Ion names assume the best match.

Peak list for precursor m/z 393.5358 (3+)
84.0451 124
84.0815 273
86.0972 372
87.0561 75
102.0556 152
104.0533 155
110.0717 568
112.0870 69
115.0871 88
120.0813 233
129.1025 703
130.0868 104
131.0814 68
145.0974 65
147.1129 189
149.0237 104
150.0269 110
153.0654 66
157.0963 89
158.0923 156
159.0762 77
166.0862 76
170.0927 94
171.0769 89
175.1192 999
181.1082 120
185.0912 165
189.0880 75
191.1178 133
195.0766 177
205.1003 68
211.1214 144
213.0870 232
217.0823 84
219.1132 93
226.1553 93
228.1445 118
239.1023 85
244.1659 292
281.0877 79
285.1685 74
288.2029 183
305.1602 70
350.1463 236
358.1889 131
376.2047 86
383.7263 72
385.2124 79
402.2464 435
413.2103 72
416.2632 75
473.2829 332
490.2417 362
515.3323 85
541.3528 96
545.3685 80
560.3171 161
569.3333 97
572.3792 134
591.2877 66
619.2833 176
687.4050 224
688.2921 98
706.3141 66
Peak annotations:
y1 +R: 175.12
y2 +I: 288.20
y3 +N: 402.25
y4 +A: 473.28
y5 +S: 560.32
b2 +AR: 228.14
b4 +FD: 490.24
b5 +E: 619.28
b6 +S: 706.31
y1-NH3: 158.09
b2-NH3: 211.12
b3-NH3: 358.19
a5: 591.29
immonium E-H2O: 84.05
immonium L/I: 86.10
immonium N: 87.06
immonium E: 102.06
immonium R-NH3: 112.09
immonium F: 120.08
Sequence: ARFDESANIR - confident, 99%
Formula: C49H79N17O17
Monoisotopic mass: 1177.5840 Da
Share of listed intensity explained: 41%
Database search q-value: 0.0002
Residues whose order the peaks leave open: A1-R2, F3-D4

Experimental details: Sampled organism(s): Frankia alni ACN14a. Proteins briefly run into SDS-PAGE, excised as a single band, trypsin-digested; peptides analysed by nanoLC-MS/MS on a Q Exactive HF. The sample: strain: ACN14a. The digest was prepared with trypsin.